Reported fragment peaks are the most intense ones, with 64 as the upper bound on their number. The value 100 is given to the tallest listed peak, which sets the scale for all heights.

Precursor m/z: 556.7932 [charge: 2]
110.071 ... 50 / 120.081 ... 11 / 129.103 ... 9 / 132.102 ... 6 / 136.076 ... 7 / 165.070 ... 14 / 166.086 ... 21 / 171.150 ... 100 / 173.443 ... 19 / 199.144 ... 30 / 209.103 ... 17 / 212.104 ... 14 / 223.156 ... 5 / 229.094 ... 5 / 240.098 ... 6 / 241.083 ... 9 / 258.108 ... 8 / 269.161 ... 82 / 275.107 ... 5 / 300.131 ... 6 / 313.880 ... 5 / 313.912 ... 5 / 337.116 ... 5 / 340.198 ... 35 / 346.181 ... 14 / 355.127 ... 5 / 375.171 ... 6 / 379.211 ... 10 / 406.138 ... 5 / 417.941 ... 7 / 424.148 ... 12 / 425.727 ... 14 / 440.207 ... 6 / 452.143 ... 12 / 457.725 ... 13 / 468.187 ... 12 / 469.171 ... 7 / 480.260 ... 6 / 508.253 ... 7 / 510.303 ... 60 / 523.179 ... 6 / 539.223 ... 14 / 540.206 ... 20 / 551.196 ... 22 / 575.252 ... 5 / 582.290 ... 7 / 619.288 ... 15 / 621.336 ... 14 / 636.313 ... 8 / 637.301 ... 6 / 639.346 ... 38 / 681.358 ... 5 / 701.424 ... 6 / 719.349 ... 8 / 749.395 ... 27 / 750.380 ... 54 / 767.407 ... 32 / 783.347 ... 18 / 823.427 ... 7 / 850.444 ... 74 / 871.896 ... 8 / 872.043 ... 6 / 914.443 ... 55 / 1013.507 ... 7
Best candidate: VVM(ox)QEGLAHI (confident)
Formula: C48H81N13O15S
Theoretical neutral mass: 1111.5696 Da
Precursor mass error: +2.0 ppm
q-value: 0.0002
Neutral mass: 1111.572 Da
Assigned peaks:
- a2, 171.150
- y2, 269.161
- y8-CH4SO, 850.444
- y5, 510.303
- y8, 914.443
- y7-NH3, 750.380
- imm. H, 110.071
- y6, 639.346
- y3, 340.198
- y7, 767.407
- b2, 199.144
- y7-H2O, 749.395
- int(AH), 209.103
- b3, 346.181
- y8-CH4SO++, 425.727
- y6-H2O, 621.336
- y8++, 457.725
- int(GLAH), 379.211
- int(QE), 258.108
- y9, 1013.507
- y1, 132.102
- int(VM(ox)Q), 375.171
- int(QE-H2O), 240.098

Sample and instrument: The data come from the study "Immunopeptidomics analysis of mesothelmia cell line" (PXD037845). The sample material stems from Homo sapiens. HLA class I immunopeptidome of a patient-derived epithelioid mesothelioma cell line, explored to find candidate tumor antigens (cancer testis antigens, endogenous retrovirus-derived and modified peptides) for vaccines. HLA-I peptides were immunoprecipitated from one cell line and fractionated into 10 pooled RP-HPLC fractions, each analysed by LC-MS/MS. Cryomilled cells lysed in IGEPAL buffer; HLA-I complexes captured with W6/32 antibody, eluted with 10% acetic acid, RP-HPLC fractionated into 48 fractions concatenated to 10; nanoLC C18 Orbitrap Fusion DDA, HCD, no enzyme. Protease digestion: not performed. The instrument used was Orbitrap Fusion.